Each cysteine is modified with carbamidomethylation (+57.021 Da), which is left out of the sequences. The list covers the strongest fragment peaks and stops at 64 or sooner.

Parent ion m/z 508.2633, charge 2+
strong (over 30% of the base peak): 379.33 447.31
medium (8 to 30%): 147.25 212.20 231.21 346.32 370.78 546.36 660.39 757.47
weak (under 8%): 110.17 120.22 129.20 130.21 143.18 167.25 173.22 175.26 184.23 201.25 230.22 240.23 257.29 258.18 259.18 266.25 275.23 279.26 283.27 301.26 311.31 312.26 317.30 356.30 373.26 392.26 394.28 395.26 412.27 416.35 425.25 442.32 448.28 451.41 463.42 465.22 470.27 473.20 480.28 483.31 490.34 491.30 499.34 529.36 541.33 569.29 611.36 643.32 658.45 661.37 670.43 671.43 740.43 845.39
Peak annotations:
y1 +K	147.25
y2 +Q	275.23
y3 +A	346.32
y4 +T	447.31
y5 +V	546.36
y6 +N	660.39
y7 +P	757.47
y7²⁺	379.33
b2 +[-17.0265]-QF	259.18
b3 +P	356.30
b4 +N	470.27
b5 +V	569.29
b6 +T	670.43
y1-H2O	129.20
y2-NH3	258.18
y5-NH3	529.36
y7-NH3	740.43
a2	231.21
a5	541.33
immonium F	120.22
y4 iso1	448.28
y6 iso1	661.37
Candidates:
* [-17.0265]-QFPNVTAQK, 0.99
Mods: cyclisation to pyroglutamate on the N-terminus; Theoretical neutral mass: 1014.5134 Da; Precursor error: -1.4 ppm; Explained intensity: 60%; Bond coverage: 7 of 8; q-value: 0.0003; Neutral mass: 1014.512 Da

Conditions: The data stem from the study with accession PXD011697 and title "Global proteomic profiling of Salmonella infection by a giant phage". Experimental condition: organism: Salmonella enterica serovar Typhimurium; material: cells; medium: M9CA medium with glucose. The proteins had been digested by trypsin. Instrument = Orbitrap Fusion Lumos. Fragment masses are of low resolution, good to about 0.5 m/z.